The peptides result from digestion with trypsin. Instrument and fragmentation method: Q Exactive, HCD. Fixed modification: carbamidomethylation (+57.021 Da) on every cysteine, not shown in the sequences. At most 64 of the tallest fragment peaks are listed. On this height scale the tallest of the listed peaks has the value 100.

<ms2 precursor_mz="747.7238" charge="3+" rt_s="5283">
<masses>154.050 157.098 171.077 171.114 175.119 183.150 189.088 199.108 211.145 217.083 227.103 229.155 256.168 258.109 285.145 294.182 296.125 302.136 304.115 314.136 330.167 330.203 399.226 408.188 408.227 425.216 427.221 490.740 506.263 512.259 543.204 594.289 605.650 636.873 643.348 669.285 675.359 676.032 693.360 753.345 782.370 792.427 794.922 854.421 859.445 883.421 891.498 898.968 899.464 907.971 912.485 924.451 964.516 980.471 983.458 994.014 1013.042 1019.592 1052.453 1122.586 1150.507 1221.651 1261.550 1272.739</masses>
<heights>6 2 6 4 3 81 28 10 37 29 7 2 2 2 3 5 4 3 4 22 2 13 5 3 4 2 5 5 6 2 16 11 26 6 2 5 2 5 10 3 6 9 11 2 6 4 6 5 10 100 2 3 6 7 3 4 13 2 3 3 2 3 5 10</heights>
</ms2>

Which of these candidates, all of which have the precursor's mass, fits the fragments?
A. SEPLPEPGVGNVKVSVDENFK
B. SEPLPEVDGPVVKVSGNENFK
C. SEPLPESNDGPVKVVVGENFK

Which one? C, SEPLPESNDGPVKVVVGENFK. b and y ions matched to peaks: 10 for A, 10 for B and 17 for C.

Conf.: almost certain
Matched peaks: 294.182 -> y2; 408.227 -> y3; 594.289 -> y5; 693.360 -> y6; 792.427 -> y7; 891.498 -> y8; 1019.592 -> y9; 1272.739 -> y12; 636.873 -> y12++; 794.922 -> y15++; 859.445 -> y16++; 907.971 -> y17++; 964.516 -> y18++; 643.348 -> y18+++; 1013.042 -> y19++; 217.083 -> b2; 314.136 -> b3; 427.221 -> b4; 898.968 -> y17-H2O++; 899.464 -> y17-NH3++; 296.125 -> b3-H2O; 506.263 -> b5-H2O; 189.088 -> a2; 399.226 -> a4; 157.098 -> int. VG; 183.150 -> int. PL-CO; 199.108 -> int. EP-CO; 211.145 -> int. PL; 227.103 -> int. EP; 256.168 -> int. VVG; 543.204 -> int. PESND